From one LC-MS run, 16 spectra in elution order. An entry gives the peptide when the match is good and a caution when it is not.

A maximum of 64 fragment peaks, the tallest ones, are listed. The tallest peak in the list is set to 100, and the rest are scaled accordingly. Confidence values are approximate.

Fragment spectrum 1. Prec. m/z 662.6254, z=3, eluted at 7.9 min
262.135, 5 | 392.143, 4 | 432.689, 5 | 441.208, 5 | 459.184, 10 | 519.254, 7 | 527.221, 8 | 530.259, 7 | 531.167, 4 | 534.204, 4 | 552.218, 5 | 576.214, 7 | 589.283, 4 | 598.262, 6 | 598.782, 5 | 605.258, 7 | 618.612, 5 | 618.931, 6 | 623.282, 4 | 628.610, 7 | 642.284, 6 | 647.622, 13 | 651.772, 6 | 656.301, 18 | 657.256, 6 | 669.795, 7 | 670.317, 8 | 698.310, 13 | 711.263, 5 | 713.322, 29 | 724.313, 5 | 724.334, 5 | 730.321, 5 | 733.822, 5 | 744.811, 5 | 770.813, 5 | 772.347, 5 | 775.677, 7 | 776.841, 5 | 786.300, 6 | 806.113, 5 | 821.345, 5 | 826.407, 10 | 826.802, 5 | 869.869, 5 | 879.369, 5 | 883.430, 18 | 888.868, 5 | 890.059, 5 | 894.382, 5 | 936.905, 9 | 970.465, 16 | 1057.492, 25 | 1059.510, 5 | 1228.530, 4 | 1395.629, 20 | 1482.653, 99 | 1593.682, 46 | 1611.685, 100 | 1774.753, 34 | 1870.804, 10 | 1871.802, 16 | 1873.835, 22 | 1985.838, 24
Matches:
1. (+57.02)-GPYESGSGHSSGLGHQESR - 0.65
2. GPYE(+57.02)SGSGHSSGLGHQESR - 0.20
What each peak is, taking the likeliest candidate: 519.254 (y4) | 656.301 (y5) | 713.322 (y6) | 826.407 (y7) | 883.430 (y8) | 970.465 (y9) | 1057.492 (y10) | 669.795 (y13^2) | 1395.629 (y14) | 698.310 (y14^2) | 1482.653 (y15) | 1611.685 (y16) | 1774.753 (y17) | 1871.802 (y18) | 552.218 (b11^2) | 1593.682 (y16-H2O) | 879.369 (y17-NH3^2) | 1985.838 (p)

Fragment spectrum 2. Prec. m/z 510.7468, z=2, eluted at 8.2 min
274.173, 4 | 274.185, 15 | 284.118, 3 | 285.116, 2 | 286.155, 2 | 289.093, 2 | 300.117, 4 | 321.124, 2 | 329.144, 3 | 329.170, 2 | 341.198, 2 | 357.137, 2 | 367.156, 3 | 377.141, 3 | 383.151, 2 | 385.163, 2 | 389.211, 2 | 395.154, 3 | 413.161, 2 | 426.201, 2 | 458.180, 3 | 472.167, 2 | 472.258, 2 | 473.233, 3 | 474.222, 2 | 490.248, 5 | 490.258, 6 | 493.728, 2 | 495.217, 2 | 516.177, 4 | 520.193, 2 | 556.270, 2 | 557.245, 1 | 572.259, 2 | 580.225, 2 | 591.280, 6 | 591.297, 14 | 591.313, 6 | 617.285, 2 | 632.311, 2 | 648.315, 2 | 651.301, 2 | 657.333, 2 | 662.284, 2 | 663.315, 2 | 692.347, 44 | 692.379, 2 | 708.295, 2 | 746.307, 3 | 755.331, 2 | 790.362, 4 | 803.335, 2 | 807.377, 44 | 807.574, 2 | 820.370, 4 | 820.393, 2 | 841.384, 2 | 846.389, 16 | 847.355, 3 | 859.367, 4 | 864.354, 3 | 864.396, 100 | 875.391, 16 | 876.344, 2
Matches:
1. (+57.02)-VGDTTTDVR - 0.80
What each peak is: 274.185 (y2) | 389.211 (y3) | 490.258 (y4) | 591.313 (y5) | 692.347 (y6) | 807.377 (y7) | 864.396 (y8) | 329.144 (b3) | 846.389 (b8) | 473.233 (y4-NH3) | 790.362 (y7-NH3)

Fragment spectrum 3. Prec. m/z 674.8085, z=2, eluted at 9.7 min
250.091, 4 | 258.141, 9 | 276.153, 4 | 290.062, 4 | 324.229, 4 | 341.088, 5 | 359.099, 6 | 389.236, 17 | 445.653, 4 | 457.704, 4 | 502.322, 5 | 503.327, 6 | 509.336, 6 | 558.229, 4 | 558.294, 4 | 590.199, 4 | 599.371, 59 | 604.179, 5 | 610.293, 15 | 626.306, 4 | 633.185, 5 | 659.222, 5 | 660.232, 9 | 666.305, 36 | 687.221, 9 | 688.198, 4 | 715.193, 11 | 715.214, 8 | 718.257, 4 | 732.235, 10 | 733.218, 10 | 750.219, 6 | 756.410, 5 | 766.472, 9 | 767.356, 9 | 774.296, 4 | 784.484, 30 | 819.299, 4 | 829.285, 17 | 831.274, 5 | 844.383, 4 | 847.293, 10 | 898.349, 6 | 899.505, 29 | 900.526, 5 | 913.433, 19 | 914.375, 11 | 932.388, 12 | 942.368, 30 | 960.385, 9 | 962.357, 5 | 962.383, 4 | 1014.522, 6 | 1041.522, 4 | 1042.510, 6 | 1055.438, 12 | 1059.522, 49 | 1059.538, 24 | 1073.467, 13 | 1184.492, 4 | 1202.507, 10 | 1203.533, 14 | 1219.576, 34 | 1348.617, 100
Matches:
1. EC(+57.02)C(+57.02)DK(+57.02)PLLEK - 0.75
What each peak is: 276.153 (y2) | 389.236 (y3) | 502.322 (y4) | 599.371 (y5) | 784.484 (y6) | 899.505 (y7) | 1059.538 (y8) | 1219.576 (y9) | 610.293 (y9^2) | 847.293 (b6) | 960.385 (b7) | 1073.467 (b8) | 1202.507 (b9) | 258.141 (y2-H2O) | 766.472 (y6-H2O) | 1041.522 (y8-H2O) | 1042.510 (y8-NH3) | 732.235 (b5-H2O) | 733.218 (b5-NH3) | 829.285 (b6-H2O) | 942.368 (b7-H2O) | 1055.438 (b8-H2O) | 1184.492 (b9-H2O) | 932.388 (a7) | 666.305 (p-NH3^2) | 1348.617 (p) | 558.229 (internal C(+57.02)DK(+57.02)P)

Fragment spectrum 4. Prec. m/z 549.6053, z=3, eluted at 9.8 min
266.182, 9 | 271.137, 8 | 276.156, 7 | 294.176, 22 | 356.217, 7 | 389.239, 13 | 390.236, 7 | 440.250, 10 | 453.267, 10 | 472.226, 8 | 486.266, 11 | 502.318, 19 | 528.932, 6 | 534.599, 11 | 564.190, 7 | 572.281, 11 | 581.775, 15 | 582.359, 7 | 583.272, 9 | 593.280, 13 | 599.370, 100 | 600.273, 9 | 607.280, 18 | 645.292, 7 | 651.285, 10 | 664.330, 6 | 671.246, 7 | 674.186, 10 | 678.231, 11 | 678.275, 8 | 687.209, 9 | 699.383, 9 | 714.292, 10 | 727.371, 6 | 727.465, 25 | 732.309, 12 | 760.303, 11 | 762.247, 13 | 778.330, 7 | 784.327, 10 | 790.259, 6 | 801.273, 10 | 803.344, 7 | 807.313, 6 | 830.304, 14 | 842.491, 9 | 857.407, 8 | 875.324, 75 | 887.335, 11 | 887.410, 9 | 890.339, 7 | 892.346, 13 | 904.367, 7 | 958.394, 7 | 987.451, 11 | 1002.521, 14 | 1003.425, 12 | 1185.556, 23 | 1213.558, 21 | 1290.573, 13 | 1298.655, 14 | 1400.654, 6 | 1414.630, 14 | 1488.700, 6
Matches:
1. LK(+114.03)EC(+57.02)C(+57.02)DKPLLEK - 0.90
Backbone bonds with an ion: 9 of 11; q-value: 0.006
What each peak is: 276.156 (y2) | 389.239 (y3) | 502.318 (y4) | 599.370 (y5) | 727.465 (y6) | 842.491 (y7) | 1002.521 (y8) | 581.775 (y9^2) | 356.217 (b2) | 645.292 (b4) | 582.359 (y5-NH3) | 453.267 (internal PLLE) | 564.190 (internal C(+57.02)C(+57.02)DK)

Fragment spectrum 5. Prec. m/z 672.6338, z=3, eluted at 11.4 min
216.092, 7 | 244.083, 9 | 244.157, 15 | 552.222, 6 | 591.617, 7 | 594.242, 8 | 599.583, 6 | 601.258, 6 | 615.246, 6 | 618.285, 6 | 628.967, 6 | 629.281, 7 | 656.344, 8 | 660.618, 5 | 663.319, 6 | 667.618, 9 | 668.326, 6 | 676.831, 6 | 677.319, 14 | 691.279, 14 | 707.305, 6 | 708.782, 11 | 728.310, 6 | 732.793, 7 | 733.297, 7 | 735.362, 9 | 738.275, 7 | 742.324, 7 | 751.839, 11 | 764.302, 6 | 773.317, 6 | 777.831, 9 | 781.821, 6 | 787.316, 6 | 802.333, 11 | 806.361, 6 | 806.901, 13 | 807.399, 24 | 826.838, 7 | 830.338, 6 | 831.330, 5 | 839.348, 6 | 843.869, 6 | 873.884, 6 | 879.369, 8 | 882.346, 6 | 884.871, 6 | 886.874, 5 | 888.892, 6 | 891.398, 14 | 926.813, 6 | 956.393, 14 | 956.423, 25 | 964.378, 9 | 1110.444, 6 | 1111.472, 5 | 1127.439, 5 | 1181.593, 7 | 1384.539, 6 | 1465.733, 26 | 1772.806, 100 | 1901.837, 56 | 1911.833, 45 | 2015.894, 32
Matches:
1. NEC(+57.02)FLSHKDDSPDLPK(+114.03) - 0.25
2. NEC(+57.02)FLSHK(+114.03)DDSPDLPK - 0.10
What each peak is, taking the likeliest candidate: 676.831 (y11^2) | 1465.733 (y12) | 806.901 (y13^2) | 1772.806 (y14) | 1901.837 (y15) | 773.317 (b13^2) | 733.297 (b6-H2O) | 615.246 (b10-NH3^2) | 707.305 (b12-NH3^2) | 764.302 (b13-H2O^2) | 2015.894 (p) | 807.399 (y13^2 iso1)

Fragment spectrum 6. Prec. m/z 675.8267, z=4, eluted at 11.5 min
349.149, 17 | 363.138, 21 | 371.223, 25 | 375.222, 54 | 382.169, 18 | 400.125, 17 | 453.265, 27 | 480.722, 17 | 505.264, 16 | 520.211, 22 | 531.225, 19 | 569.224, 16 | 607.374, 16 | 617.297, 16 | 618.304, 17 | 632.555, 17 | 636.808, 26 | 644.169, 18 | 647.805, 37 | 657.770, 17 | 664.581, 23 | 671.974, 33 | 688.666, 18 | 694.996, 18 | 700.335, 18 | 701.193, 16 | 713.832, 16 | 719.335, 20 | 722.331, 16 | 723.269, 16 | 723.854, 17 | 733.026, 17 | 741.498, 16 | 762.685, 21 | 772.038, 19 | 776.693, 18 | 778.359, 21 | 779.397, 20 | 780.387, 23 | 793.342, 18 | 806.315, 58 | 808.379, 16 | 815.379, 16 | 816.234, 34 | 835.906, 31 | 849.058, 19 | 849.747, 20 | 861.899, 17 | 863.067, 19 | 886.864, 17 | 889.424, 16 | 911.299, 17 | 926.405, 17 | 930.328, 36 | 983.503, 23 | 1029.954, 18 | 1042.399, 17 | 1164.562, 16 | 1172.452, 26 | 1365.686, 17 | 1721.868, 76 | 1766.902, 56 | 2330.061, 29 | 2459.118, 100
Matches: no peptide assigned

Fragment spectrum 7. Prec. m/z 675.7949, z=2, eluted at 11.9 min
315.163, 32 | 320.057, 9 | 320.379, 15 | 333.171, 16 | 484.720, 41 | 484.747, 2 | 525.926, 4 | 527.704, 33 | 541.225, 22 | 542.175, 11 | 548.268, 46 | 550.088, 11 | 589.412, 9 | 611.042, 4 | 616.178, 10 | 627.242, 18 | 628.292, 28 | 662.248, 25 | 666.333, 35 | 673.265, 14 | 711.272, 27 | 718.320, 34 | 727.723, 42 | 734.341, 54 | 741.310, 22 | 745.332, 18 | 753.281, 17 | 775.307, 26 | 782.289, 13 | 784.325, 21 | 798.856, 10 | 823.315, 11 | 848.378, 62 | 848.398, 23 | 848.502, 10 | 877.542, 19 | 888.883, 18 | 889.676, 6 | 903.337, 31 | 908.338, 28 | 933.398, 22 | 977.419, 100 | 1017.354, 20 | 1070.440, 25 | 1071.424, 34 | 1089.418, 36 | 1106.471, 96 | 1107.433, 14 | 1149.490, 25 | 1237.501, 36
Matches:
1. LMEENWNTE(+57.02)K - 0.70
2. LMEENWNTEK(+57.02) - 0.05
What each peak is, taking the likeliest candidate: 333.171 (y2) | 548.268 (y4) | 734.341 (y5) | 848.398 (y6) | 977.419 (y7) | 1106.471 (y8) | 1237.501 (y9) | 315.163 (y2-H2O)

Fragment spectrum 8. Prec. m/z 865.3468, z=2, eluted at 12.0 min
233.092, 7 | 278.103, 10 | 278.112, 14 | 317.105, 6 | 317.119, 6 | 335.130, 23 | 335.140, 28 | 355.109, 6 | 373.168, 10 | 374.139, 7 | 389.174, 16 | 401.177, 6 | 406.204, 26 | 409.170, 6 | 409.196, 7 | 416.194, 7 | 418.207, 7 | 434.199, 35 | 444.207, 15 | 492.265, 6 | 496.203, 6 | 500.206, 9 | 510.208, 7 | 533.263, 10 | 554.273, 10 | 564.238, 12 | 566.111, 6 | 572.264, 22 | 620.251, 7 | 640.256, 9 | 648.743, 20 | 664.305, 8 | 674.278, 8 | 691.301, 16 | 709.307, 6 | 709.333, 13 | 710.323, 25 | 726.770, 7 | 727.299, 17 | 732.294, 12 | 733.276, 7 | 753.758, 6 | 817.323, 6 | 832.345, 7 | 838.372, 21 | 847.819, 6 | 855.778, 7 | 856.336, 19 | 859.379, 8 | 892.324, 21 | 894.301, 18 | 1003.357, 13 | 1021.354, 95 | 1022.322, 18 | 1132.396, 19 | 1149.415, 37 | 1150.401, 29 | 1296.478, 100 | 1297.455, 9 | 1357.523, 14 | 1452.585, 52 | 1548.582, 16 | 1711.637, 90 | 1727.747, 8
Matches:
1. YNGVFQEC(+57.02)C(+57.02)QAED(-18.01)K - 0.55
2. YNGVFQEC(+57.02)C(+57.02)QAE(-18.01)DK - 0.30
What each peak is, taking the likeliest candidate: 373.168 (y3) | 444.207 (y4) | 572.264 (y5) | 732.294 (y6) | 892.324 (y7) | 1021.354 (y8) | 1149.415 (y9) | 1296.478 (y10) | 648.743 (y10^2) | 1452.585 (y12) | 278.112 (b2) | 335.140 (b3) | 434.199 (b4) | 709.333 (b6) | 838.372 (b7) | 1357.523 (b11) | 1003.357 (y8-H2O) | 1132.396 (y9-NH3) | 1548.582 (y13-H2O) | 317.119 (b3-H2O) | 416.194 (b4-H2O) | 564.238 (b5-NH3) | 406.204 (a4) | 856.336 (p-H2O^2) | 418.207 (internal NGVF)

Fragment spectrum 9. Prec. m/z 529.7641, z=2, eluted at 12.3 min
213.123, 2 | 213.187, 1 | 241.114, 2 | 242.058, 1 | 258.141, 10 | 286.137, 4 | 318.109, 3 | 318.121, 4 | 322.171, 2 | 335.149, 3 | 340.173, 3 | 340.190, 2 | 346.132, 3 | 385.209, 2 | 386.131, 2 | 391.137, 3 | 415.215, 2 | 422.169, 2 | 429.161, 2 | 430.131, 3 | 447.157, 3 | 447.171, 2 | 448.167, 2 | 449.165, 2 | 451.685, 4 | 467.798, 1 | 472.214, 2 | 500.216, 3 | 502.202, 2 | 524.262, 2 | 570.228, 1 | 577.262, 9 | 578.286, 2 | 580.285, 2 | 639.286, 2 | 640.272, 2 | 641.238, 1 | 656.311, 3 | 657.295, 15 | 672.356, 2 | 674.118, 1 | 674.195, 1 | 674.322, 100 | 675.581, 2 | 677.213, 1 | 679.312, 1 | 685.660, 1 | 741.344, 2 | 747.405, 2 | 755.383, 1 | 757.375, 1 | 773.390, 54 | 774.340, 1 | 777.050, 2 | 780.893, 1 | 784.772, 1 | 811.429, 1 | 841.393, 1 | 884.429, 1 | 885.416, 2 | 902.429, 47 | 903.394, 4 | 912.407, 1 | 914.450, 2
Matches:
1. (+57.02)-VEVPIEC(+57.02)R - 0.85
Backbone bonds with an ion: 4 of 7; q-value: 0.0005
What each peak is: 335.149 (y2) | 674.322 (y5) | 773.390 (y6) | 902.429 (y7) | 286.137 (b2) | 385.209 (b3) | 318.121 (y2-NH3) | 447.157 (y3-NH3) | 656.311 (y5-H2O) | 657.295 (y5-NH3) | 755.383 (y6-H2O) | 884.429 (y7-H2O) | 885.416 (y7-NH3) | 258.141 (a2) | 500.216 (internal PIEC(+57.02))

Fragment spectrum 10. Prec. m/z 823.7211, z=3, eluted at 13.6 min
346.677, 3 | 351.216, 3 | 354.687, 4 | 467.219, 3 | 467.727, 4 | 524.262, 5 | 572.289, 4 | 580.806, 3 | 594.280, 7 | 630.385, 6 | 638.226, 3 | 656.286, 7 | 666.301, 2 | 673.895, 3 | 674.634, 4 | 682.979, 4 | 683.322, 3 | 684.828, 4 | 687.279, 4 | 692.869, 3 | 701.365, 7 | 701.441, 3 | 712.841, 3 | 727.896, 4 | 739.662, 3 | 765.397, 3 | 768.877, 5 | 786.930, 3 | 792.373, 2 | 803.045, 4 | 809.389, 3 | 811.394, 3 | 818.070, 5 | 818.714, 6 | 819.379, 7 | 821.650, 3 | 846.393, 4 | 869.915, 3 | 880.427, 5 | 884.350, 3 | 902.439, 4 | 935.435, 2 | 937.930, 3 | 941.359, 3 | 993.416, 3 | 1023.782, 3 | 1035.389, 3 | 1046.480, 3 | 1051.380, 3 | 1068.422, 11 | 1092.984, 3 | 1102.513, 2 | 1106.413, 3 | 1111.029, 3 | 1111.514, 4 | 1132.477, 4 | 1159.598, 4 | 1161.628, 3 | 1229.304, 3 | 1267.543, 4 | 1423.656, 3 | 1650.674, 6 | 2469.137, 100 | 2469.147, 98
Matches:
1. HLVDEPQNLIK(+114.03)QNC(+57.02)DQFEK - 0.40
What each peak is: 666.301 (y5) | 1068.422 (y8) | 1423.656 (y10) | 768.877 (y11^2) | 594.280 (b5) | 819.379 (b7) | 467.219 (b8^2) | 1159.598 (b10) | 701.365 (b11^2) | 765.397 (b12^2) | 902.439 (b14^2) | 2469.147 (p)

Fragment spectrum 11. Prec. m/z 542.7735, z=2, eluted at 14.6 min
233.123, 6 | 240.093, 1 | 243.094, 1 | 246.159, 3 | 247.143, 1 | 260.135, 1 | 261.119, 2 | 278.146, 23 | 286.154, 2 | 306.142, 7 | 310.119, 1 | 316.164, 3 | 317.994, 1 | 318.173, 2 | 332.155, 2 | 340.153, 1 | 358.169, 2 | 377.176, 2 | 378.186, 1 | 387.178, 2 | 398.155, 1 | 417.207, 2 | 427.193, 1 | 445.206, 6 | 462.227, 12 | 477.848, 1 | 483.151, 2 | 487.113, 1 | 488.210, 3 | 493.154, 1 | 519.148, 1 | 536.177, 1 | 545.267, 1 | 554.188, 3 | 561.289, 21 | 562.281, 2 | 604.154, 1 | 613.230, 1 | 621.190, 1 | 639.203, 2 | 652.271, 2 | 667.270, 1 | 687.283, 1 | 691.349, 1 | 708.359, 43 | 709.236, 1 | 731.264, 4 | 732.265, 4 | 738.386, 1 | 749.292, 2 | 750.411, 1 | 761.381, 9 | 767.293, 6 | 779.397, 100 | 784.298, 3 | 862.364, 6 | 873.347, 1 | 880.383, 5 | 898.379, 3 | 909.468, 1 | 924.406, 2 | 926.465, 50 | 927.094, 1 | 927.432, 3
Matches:
1. (+57.02)-TFAFVSEAR - 0.80
What each peak is: 462.227 (y4) | 561.289 (y5) | 708.359 (y6) | 779.397 (y7) | 926.465 (y8) | 306.142 (b2) | 377.176 (b3) | 358.169 (y3-NH3) | 445.206 (y4-NH3) | 761.381 (y7-H2O) | 278.146 (a2) | 247.143 (internal FV)

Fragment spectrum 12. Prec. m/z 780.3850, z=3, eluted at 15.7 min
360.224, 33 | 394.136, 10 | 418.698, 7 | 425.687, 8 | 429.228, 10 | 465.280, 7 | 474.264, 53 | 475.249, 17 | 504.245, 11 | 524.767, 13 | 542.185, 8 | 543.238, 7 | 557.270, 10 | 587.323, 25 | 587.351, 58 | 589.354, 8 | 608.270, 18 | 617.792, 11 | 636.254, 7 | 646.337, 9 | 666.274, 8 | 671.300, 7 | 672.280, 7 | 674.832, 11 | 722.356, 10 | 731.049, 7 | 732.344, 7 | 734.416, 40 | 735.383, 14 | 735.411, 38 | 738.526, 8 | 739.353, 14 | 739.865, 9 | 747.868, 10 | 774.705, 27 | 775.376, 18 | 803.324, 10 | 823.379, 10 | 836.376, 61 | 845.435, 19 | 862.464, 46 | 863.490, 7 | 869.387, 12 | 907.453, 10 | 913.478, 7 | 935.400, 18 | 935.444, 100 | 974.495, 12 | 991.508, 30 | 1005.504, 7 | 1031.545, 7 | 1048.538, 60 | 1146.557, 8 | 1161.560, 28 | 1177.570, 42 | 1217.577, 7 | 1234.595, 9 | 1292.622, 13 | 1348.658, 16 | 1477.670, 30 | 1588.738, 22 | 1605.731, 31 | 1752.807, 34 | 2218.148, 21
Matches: none found

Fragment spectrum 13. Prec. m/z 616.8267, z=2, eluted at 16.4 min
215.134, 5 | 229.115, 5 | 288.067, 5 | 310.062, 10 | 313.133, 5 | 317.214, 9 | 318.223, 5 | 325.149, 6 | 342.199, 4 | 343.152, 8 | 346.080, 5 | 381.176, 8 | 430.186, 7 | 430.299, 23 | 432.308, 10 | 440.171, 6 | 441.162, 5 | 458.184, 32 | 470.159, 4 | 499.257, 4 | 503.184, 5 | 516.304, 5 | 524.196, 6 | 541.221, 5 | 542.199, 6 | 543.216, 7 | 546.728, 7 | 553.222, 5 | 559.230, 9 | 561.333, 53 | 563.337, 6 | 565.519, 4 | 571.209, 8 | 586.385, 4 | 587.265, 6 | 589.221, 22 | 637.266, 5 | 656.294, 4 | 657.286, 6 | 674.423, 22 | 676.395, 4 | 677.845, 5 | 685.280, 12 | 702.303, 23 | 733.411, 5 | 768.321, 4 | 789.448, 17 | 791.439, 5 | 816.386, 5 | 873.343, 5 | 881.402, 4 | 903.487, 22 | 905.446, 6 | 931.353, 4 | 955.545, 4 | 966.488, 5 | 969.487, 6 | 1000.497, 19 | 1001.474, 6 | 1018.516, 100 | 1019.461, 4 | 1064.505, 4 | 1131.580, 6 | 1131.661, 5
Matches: unassigned

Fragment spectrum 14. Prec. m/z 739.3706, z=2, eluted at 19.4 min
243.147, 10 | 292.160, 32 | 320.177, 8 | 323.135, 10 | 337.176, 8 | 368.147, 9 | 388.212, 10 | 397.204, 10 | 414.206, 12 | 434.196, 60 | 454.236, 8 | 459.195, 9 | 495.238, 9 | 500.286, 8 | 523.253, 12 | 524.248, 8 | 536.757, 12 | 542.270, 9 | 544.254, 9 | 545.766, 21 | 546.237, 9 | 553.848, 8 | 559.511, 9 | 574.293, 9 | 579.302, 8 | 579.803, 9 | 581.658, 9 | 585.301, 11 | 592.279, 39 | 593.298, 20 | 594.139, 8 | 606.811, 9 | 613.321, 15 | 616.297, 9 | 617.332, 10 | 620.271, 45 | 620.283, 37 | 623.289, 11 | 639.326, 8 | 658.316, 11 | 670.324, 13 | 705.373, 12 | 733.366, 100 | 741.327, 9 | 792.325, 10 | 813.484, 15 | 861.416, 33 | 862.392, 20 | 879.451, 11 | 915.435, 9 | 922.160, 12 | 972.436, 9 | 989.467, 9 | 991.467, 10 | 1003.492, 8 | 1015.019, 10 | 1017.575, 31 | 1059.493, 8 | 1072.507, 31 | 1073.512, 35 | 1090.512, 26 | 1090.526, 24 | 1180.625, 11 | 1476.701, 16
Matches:
1. (+57.02)-YVNWIQQTIAAN - 0.75
What each peak is: 388.212 (y4) | 617.332 (y6) | 434.196 (b3) | 620.283 (b4) | 733.366 (b5) | 861.416 (b6) | 989.467 (b7) | 1090.526 (b8) | 972.436 (b7-NH3) | 1072.507 (b8-H2O) | 1073.512 (b8-NH3) | 292.160 (a2) | 542.270 (internal NWIQ)

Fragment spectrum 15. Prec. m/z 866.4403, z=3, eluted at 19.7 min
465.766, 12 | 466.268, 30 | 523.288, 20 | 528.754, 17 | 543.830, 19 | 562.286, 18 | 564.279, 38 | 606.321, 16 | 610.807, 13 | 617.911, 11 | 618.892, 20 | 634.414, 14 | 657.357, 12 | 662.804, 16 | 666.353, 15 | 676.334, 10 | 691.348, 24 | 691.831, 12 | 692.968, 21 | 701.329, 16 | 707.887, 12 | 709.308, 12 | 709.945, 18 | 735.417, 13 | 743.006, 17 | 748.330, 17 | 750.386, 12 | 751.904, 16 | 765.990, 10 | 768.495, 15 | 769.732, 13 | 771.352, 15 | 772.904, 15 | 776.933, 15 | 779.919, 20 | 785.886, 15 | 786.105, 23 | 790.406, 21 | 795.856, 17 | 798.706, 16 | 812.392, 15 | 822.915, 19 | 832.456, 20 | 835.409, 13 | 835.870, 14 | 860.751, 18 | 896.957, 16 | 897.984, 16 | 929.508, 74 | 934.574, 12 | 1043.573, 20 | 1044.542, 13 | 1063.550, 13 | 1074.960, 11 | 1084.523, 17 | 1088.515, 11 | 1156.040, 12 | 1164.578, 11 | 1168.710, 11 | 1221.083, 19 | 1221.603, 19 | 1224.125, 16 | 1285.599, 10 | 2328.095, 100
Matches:
1. (+57.02)-VIYENEIHALWENPPSNIVFR - 0.40
What each peak is: 735.417 (y6) | 832.456 (y7) | 929.508 (y8) | 1043.573 (y9) | 2328.095 (y19) | 1164.578 (y19^2) | 562.286 (b4) | 676.334 (b5) | 1156.040 (y19-NH3^2) | 1221.603 (b10-H2O) | 860.751 (p-NH3^3)

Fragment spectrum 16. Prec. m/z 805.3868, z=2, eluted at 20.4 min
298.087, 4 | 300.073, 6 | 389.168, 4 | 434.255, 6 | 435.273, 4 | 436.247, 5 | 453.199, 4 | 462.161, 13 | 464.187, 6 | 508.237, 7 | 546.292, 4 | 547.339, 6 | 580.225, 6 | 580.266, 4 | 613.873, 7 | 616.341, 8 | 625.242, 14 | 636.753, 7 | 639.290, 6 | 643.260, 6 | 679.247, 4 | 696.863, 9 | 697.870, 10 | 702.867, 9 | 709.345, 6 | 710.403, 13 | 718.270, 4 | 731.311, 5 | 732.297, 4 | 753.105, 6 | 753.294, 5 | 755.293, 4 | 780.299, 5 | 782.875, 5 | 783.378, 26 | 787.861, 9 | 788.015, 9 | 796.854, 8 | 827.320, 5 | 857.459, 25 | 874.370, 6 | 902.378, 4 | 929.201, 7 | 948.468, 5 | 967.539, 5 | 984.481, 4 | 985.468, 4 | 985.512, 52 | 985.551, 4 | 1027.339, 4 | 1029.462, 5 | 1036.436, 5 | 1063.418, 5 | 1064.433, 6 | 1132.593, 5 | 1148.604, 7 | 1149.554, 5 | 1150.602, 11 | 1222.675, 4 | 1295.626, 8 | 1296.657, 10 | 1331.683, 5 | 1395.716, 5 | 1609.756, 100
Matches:
1. (+57.02)-C(+57.02)PFYQFYLSSLK - 0.40
What each peak is: 434.255 (y4) | 547.339 (y5) | 710.403 (y6) | 857.459 (y7) | 985.551 (y8) | 1148.604 (y9) | 696.863 (y11^2) | 625.242 (b4) | 753.294 (b5) | 1063.418 (b7) | 967.539 (y8-H2O) | 1609.756 (p)

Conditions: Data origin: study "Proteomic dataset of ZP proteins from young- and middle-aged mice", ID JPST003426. organism=Mus musculus. The study compares zona pellucida proteins isolated from metaphase II oocytes of young and middle-aged female mice to examine how reproductive aging changes the zona pellucida proteome. Zona pellucida isolated from MII oocytes. Recorded for this sample: material: zona pellucida from MII oocytes. Cleavage enzyme: trypsin.